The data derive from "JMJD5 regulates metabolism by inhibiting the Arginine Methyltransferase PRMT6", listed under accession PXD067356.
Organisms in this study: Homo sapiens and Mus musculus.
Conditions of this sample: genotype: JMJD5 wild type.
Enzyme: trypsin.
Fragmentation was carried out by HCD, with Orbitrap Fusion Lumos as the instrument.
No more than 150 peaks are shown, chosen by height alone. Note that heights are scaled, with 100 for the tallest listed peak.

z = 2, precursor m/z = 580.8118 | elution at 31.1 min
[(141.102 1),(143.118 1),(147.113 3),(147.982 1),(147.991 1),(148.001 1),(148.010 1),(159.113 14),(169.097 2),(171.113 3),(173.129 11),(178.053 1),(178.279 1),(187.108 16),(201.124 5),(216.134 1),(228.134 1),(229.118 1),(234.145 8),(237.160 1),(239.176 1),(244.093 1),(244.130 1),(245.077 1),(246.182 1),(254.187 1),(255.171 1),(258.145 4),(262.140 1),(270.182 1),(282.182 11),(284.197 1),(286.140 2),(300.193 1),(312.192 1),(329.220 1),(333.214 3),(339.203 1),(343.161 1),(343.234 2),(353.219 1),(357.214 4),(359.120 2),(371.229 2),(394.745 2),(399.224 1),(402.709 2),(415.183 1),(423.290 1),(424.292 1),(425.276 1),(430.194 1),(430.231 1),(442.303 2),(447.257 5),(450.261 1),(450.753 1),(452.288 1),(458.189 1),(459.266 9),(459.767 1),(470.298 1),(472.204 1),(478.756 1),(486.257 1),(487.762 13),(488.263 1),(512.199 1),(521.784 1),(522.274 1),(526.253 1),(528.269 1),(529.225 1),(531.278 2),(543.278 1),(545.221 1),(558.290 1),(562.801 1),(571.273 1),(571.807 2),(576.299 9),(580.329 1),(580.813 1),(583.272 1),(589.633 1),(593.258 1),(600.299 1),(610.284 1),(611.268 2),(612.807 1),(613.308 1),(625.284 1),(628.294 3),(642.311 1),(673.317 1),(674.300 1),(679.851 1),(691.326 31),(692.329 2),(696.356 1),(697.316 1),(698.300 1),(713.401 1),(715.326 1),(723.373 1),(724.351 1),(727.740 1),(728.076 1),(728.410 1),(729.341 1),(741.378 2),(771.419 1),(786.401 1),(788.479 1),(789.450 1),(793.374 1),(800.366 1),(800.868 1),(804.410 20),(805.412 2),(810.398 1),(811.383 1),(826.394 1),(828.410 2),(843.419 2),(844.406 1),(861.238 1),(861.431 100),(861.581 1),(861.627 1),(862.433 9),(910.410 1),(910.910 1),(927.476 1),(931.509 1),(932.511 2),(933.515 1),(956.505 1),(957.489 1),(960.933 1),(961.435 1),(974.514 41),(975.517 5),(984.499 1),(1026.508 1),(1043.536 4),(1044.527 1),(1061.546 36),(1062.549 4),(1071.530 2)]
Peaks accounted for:
143.118  internal LG-28
147.113  y1
159.113  a2
169.097  b2-18
171.113  internal LG
173.129  internal SL-28
187.108  b2
201.124  internal SL
216.134  y2-18
229.118  internal LD
234.145  y2
244.093  internal EN
245.077  internal DE
258.145  internal SLG
282.182  b3-18
284.197  internal LGL
286.140  internal GLD
300.193  b3
329.220  a4
333.214  y3
339.203  b4-18
343.161  internal ENV
357.214  b4
359.120  internal DEN
371.229  internal SLGL
399.224  internal LGLD
402.709  y7^2
415.183  internal GLDE
430.194  internal ENVS
430.231  y4-17
442.303  a5
447.257  y4
452.288  b5-18
458.189  internal DENV
470.298  b5
472.204  internal LDEN
478.756  y9-18^2
487.762  y9^2
488.263  y9^2+i
522.274  y10-18^2
531.278  y10^2
558.290  y5-18
571.807  p-18^2
576.299  y5
580.813  p^2
673.317  y6-18
674.300  y6-17
691.326  y6
692.329  y6+i
696.356  b7-18
786.401  y7-18
804.410  y7
805.412  y7+i
810.398  b8-18
811.383  b8-17
828.410  b8
843.419  y8-18
844.406  y8-17
861.431  y8
862.433  y8+i
927.476  b9
956.505  y9-18
957.489  y9-17
974.514  y9
975.517  y9+i
1043.536  y10-18
1061.546  y10
1062.549  y10+i
Interpretation: VSLGLDENVSK
Match confidence: very strong
Calculated monoisotopic mass: 1159.6085 Da; Mass error: +0.5 ppm; Intensity explained: 85%; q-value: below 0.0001; From protein: 3-hydroxy-3-methylglutaryl-coenzyme A reductase (HMGCR, P04035); Taxon: Homo sapiens; Measured neutral mass: 1159.609 Da; Order not shown by the fragments: none